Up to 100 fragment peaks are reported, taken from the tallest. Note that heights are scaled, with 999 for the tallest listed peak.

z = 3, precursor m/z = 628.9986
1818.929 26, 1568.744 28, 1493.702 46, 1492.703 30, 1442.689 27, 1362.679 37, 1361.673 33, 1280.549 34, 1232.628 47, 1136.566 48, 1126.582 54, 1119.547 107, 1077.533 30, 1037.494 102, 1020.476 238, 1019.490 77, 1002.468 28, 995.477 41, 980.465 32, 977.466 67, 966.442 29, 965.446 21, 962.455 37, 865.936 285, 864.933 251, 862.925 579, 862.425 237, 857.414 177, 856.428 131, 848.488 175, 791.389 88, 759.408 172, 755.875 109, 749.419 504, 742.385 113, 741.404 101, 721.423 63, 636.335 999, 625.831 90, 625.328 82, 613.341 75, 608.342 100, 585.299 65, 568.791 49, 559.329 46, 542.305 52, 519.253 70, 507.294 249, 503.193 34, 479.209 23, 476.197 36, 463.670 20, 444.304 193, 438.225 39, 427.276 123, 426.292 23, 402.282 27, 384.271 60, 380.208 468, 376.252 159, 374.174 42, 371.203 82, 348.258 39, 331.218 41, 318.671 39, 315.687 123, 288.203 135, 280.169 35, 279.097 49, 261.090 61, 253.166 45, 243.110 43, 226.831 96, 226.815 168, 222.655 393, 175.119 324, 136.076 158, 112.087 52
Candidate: (tmtpro)-AMEIVYDEADLRR 99%
Mods: a TMTpro tag on the N-terminus | Chemical formula: C75[13C]7H134N20[15N]2O26S | Backbone bonds with an ion: 11 of 12 | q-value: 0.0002 | Measured neutral mass: 1883.974 Da
Peaks accounted for:
636.335	b3
749.419	b4
380.208	y6(2+)
222.655	y3(2+)
175.119	y1
507.294	b2
1020.476	y8-NH3
444.304	y3
857.414	y7-NH3
848.488	b5
759.408	y6
376.252	b1
136.076	Imm-Y
856.428	y7-H2O
427.276	y3-NH3
315.687	y5(2+)
742.385	y6-NH3
1119.547	y9-NH3
1037.494	y8
741.404	y6-H2O
608.342	a3
625.831	y10(2+) 13C
371.203	y6-H2O(2+)
625.328	y10(2+)
1019.490	y8-H2O
613.341	y5-NH3
519.253	y8(2+)
721.423	a4
261.090	ME internal
1126.582	b7
112.087	Imm-R-NH3
542.305	y4-NH3
279.097	YD internal
568.791	y9(2+)
1136.566	y9
1232.628	y10-NH3
559.329	y4
1493.702	y12-NH3 13C
374.174	MEI internal
331.218	y2
348.258	a1
1362.679	y11-NH3 13C
280.169	y4(2+)
1361.673	y11-NH3
1492.703	y12-NH3
426.292	y3-H2O

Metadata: Digested with trypsin. Data were collected on Orbitrap Fusion Lumos.